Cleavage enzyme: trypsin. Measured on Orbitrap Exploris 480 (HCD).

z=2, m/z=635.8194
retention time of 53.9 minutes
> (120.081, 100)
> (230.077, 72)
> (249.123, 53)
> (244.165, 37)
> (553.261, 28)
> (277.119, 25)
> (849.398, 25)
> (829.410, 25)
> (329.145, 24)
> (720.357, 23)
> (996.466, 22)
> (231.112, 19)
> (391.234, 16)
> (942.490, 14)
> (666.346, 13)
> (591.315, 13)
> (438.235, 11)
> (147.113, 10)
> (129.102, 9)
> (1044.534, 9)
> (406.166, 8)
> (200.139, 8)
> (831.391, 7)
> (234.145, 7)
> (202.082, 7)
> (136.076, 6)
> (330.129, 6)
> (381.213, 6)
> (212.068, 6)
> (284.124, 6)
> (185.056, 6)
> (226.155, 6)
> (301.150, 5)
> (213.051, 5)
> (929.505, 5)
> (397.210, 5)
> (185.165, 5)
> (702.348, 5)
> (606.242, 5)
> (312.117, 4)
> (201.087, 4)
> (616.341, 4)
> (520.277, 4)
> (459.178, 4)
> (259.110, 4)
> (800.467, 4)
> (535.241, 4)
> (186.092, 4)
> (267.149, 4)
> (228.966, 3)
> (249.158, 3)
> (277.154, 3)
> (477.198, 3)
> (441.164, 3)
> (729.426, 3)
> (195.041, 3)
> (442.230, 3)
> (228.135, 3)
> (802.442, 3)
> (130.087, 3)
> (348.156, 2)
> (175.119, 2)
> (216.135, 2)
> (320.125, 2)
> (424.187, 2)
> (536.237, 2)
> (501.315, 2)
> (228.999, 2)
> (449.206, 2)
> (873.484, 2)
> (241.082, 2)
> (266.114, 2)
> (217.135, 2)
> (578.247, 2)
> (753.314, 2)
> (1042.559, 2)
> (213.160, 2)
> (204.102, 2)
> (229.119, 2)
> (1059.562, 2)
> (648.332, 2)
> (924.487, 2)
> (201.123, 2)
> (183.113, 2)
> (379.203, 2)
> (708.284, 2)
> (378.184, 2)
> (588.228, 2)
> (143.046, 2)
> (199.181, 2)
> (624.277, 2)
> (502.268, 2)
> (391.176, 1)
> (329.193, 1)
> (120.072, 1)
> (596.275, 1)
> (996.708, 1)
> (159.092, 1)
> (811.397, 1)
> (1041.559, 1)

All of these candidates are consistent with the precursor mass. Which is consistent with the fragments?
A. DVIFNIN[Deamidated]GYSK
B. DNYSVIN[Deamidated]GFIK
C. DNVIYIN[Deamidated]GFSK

DNVIYIN[Deamidated]GFSK, choice C.

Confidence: firm, 99%
Ion assignments: {"imm(F)": 120.081, "y1-H2O": 129.102, "y1-NH3": 130.087, "imm(Y)": 136.076, "y1": 147.113, "int VI-CO": 185.165, "int IN[Deamidated]-CO": 201.123, "a2": 202.082, "b2-H2O": 212.068, "b2-NH3": 213.051, "int VI": 213.160, "y2-H2O": 216.135, "int IN[Deamidated]": 229.119, "b2": 230.077, "y2": 234.145, "int IY-CO": 249.158, "int IY": 277.154, "a3": 301.150, "b3-NH3": 312.117, "int N[Deamidated]GF": 320.125, "b3": 329.145, "y3": 381.213, "y4": 438.235, "b4": 442.230, "int YIN[Deamidated]G": 449.206, "y5-NH3": 536.237, "y5": 553.261, "y6-H2O": 648.332, "y6": 666.346, "y7-H2O": 811.397, "y7": 829.410, "y8-H2O": 924.487, "y8": 942.490, "y9": 1041.559, "y9 M+1": 1042.559}